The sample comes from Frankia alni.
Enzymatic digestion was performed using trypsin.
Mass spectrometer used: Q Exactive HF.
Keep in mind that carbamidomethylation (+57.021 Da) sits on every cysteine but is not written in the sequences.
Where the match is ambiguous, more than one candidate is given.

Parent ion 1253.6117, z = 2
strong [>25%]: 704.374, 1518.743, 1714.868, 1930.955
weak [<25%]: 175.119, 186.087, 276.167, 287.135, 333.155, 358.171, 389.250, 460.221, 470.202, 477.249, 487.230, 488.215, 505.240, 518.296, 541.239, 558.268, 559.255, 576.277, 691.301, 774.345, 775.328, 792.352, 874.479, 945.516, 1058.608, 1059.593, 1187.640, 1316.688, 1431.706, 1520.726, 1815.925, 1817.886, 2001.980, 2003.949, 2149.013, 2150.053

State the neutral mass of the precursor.
Neutral mass = 2 × (m/z − 1.00728) = 2505.209 Da.

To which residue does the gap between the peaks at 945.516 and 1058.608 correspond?
The difference is 113.092, which corresponds to leucine or isoleucine (L/I), residue mass 113.084.

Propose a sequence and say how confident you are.
TANAFADTPVSDEELAGIWELTR
Probability correct: 99%

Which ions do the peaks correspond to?
1714.868 = y15+ | 704.374 = y5+ | 1518.743 = y13+ | 1930.955 = y17+ | 874.479 = y7+ | 1815.925 = y16+ | 2001.980 = y18+ | 945.516 = y8+ | 358.171 = b4+ | 287.135 = b3+ | 1316.688 = y11+ | 1058.608 = y9+ | 1431.706 = y12+ | 792.352 = b8+ | 505.240 = b5+ | 487.230 = b5-H2O+ | 1187.640 = y10+ | 518.296 = y4+ | 389.250 = y3+ | 576.277 = b6+ | 488.215 = b5-NH3+ | 175.119 = y1+ | 775.328 = b8-NH3+ | 559.255 = b6-NH3+ | 558.268 = b6-H2O+ | 333.155 = internal-NAF | 477.249 = a5+ | 276.167 = y2+ | 774.345 = b8-H2O+ | 691.301 = b7+ | 186.087 = internal-AN

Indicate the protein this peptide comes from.
NADH dehydrogenase/NAD(P)H nitroreductase (FRAAL5471, Q0REK4), residues 30 to 52.

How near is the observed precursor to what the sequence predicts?
Calculated m/z 1253.6085 implies an error of +2.6 ppm.

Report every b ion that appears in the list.
b3, b4, b5, b6, b7 and b8.